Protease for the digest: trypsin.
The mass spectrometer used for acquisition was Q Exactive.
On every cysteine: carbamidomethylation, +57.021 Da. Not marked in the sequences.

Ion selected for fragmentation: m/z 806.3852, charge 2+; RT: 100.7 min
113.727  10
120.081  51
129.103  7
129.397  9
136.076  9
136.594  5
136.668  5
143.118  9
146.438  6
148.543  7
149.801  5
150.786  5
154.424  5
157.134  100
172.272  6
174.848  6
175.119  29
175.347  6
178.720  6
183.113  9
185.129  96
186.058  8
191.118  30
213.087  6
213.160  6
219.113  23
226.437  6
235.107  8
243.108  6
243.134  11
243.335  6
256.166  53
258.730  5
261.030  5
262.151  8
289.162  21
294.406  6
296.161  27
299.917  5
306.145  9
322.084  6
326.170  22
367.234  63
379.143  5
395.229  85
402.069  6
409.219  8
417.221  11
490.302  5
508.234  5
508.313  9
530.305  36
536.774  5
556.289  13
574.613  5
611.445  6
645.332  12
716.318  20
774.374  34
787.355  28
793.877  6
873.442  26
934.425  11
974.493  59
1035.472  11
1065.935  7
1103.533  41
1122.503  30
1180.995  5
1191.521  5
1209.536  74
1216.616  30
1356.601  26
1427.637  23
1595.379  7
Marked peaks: y1 +R (175.119); y2 +S (262.151); y3 +F (409.219); y4 +F (556.289); y5 +C (716.318); y6 +A (787.355); y7 +F (934.425); y8 +T (1035.472); y9 +S (1122.503); y10 +S (1209.536); y11 +F (1356.601); y12 +A (1427.637); b2 +AI (185.129); b3 +A (256.166); y10-H2O (1191.521); a2 (157.134); int. AF-CO (191.118); int. AF (219.113); int. FS (235.107); int. AFS (306.145); int. FAC (379.143); F immonium (120.081)
Candidate: AIAFSSTFACFFSR
Probability correct: 0.99
PTMs: only the fixed ones
Elemental formula: C75H106N18O20S
Calculated mass: 1610.7551 Da
Precursor mass error: +0.4 ppm
Intensity explained: 48%
Cleavages seen: 12 of 13
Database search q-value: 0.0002
Residues whose order the peaks leave open: A1-I2